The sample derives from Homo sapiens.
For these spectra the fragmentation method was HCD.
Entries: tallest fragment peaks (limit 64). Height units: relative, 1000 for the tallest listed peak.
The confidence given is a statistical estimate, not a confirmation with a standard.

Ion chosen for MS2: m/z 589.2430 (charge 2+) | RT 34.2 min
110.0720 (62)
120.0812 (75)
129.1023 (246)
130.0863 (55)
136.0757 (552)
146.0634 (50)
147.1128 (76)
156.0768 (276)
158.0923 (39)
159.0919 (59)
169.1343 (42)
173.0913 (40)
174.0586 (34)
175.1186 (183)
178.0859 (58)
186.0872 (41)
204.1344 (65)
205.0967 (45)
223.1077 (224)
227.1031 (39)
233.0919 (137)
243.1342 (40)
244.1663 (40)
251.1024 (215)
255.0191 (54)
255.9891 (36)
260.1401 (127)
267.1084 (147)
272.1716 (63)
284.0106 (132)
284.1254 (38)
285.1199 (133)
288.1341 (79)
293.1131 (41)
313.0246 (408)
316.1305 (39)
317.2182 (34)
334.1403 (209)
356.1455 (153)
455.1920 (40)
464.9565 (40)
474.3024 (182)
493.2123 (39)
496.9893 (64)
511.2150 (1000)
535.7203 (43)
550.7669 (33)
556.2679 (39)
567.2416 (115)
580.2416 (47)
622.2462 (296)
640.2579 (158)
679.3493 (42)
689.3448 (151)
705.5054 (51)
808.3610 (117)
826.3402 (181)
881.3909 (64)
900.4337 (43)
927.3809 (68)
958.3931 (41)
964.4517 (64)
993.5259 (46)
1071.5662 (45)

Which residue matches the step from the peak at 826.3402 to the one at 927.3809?
The observed gap, 101.0407, agrees with the residue mass of threonine (T), 101.0477.

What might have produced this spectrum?
YSTWEPEEH
Posterior probability: 99%
Not ruled out: -

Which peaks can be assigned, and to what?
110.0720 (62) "immonium H"
120.0812 (75) "?"
129.1023 (246) "?"
130.0863 (55) "?"
136.0757 (552) "immonium Y"
146.0634 (50) "?"
147.1128 (76) "?"
156.0768 (276) "y_1"
158.0923 (39) "?"
159.0919 (59) "immonium W"
169.1343 (42) "?"
173.0913 (40) "?"
174.0586 (34) "?"
175.1186 (183) "?"
178.0859 (58) "?"
186.0872 (41) "?"
204.1344 (65) "?"
205.0967 (45) "?"
223.1077 (224) "a_2"
227.1031 (39) "internal EP"
233.0919 (137) "b_2-H2O"
243.1342 (40) "?"
244.1663 (40) "?"
251.1024 (215) "b_2"
255.0191 (54) "?"
255.9891 (36) "?"
260.1401 (127) "internal TW-CO"
267.1084 (147) "y_2-H2O"
272.1716 (63) "?"
284.0106 (132) "?"
284.1254 (38) "?"
285.1199 (133) "y_2"
288.1341 (79) "internal TW"
293.1131 (41) "?"
313.0246 (408) "?"
316.1305 (39) "internal WE"
317.2182 (34) "?"
334.1403 (209) "b_3-H2O"
356.1455 (153) "internal EPE"
455.1920 (40) "y_7-H2O++"
464.9565 (40) "?"
474.3024 (182) "?"
493.2123 (39) "?"
496.9893 (64) "?"
511.2150 (1000) "y_4"
535.7203 (43) "?"
550.7669 (33) "?"
556.2679 (39) "?"
567.2416 (115) "?"
580.2416 (47) "precursor-H2O++"
622.2462 (296) "y_5-H2O"
640.2579 (158) "y_5"
679.3493 (42) "?"
689.3448 (151) "?"
705.5054 (51) "?"
808.3610 (117) "?"
826.3402 (181) "y_6"
881.3909 (64) "?"
900.4337 (43) "?"
927.3809 (68) "y_7"
958.3931 (41) "?"
964.4517 (64) "?"
993.5259 (46) "?"
1071.5662 (45) "?"

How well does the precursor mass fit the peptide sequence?
By calculation the m/z is 589.2435, which means an error of -0.8 ppm.

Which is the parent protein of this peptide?
Chromobox protein homolog 7 (CBX7, O95931), residues 39 to 47.